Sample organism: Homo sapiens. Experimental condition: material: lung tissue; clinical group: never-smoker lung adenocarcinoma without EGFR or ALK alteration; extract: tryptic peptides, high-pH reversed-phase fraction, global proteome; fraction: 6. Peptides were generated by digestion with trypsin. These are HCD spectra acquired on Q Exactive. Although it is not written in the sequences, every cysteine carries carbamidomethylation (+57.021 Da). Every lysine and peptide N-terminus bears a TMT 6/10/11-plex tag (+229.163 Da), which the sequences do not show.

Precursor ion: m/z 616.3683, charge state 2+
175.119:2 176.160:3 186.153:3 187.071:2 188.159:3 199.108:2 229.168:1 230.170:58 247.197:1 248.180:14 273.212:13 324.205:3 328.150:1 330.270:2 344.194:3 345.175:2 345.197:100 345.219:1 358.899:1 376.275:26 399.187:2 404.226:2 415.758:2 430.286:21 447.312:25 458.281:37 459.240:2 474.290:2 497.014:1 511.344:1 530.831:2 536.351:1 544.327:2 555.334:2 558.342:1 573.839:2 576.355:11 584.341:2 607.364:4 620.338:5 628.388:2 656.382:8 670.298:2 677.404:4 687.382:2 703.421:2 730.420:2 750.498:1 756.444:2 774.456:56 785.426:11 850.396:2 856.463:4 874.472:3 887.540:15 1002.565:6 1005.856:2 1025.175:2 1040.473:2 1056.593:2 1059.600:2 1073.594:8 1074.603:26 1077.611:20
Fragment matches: 199.108 is PT internal, 230.170 is intact tag, 328.150 is PTE internal, 345.197 is b1, 376.275 is y1, 399.187 is PTEA internal, 430.286 is a2, 447.312 is y2, 458.281 is b2, 555.334 is b3, 558.342 is y3-18, 576.355 is y3, 607.364 is parent-18^2, 628.388 is a4, 656.382 is b4, 677.404 is y4, 756.444 is y5-18, 774.456 is y5, 785.426 is b5, 856.463 is b6, 887.540 is y6
Sequence: DLPTEAK, 0.99
Calculated mass: 1230.7225 Da
Error: -0.4 ppm
Intensity explained: 71%
Backbone bonds with an ion: 6 of 6
Taxon: Homo sapiens
Order not shown by the fragments: none